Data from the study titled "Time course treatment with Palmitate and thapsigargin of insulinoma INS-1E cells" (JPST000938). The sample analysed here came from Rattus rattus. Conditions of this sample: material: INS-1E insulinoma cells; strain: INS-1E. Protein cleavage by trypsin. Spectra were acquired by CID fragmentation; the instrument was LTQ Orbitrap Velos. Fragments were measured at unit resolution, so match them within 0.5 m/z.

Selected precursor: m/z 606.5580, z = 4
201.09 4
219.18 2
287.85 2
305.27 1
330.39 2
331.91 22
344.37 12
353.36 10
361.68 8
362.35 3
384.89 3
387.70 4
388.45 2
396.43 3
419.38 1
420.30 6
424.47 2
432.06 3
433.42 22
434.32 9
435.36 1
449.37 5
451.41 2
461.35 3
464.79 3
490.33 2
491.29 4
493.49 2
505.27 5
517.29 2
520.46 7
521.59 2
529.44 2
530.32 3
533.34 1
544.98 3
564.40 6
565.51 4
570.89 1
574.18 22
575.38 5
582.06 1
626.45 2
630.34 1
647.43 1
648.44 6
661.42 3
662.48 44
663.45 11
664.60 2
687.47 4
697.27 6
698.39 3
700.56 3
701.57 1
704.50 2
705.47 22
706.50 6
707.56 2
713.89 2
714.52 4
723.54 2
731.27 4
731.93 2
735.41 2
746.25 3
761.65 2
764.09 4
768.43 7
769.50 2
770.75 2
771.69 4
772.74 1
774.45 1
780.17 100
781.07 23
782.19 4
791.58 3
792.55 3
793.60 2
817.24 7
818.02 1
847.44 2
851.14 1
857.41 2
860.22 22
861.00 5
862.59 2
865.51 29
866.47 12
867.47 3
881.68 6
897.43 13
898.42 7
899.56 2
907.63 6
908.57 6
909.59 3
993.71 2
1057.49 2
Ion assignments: 662.48 -> y3 +PK(+304.21)N, 331.91 -> y3^2, 791.58 -> y4 +E, 862.59 -> y5 +A, 780.17 -> y12^2, 860.22 -> y13^2 +C(+57.02), 505.27 -> b2 +(+304.21)-EA, 705.47 -> b4 +SL, 353.36 -> b4^2, 865.51 -> b5 +C(+57.02), 433.42 -> b5^2, 687.47 -> b4-18, 847.44 -> b5-18, 564.40 -> a3, 663.45 -> y3 iso1, 706.50 -> b4 iso1, 866.47 -> b5 iso1
Potential peptides:
  (+304.21)-EASLC(+57.02)PPAEC(+57.02)AAAEPK(+304.21)N (secure)
Modified residues: an iTRAQ 8-plex tag on the N-terminus, carbamidomethylation on C5, carbamidomethylation on C10 and an iTRAQ 8-plex tag on K16; Elemental formula: C88[13C]14H167N27[15N]2O34S2; Error: -2.2 ppm; Intensity explained: 50%; Bonds covered: 6 of 16; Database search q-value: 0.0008; Residues the ladder does not order: E1-A2, S3-L4, P6-A12, P15-N17